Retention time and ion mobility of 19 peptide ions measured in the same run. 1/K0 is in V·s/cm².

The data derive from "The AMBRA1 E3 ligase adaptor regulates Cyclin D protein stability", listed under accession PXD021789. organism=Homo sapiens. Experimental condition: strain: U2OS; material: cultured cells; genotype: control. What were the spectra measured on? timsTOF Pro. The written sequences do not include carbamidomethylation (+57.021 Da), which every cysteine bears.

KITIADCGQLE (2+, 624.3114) RT 15.5 min; 1/K0 = 0.941
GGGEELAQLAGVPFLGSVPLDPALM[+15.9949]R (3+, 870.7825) RT 37.4 min; 1/K0 = 0.979
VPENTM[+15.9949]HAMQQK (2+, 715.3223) RT 1.1 min; 1/K0 = 0.982
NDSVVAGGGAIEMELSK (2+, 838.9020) RT 20.8 min; 1/K0 = 1.069
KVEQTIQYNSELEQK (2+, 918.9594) RT 11.9 min; 1/K0 = 1.113
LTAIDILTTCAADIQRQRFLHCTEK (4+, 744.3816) RT 32.6 min; 1/K0 = 0.941
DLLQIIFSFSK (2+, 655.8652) RT 42.6 min; 1/K0 = 0.958
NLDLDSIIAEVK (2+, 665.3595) RT 30.3 min; 1/K0 = 1.009
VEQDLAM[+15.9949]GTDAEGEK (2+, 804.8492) RT 7.8 min; 1/K0 = 1.051
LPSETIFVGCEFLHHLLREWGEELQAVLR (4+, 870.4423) RT 46.9 min; 1/K0 = 1.047
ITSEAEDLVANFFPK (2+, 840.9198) RT 31.8 min; 1/K0 = 1.083
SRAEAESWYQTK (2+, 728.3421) RT 9.1 min; 1/K0 = 1.000
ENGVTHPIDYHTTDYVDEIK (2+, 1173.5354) RT 18.0 min; 1/K0 = 1.259
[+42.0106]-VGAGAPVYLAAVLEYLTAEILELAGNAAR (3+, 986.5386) RT 47.4 min; 1/K0 = 1.200
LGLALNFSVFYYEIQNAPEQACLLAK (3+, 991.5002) RT 41.9 min; 1/K0 = 1.061
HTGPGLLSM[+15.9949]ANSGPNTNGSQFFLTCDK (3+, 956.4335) RT 22.5 min; 1/K0 = 1.019
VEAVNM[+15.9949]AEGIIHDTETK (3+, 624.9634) RT 17.9 min; 1/K0 = 0.902
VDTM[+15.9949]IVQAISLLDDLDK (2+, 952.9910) RT 36.9 min; 1/K0 = 1.171
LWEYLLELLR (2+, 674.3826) RT 40.5 min; 1/K0 = 0.970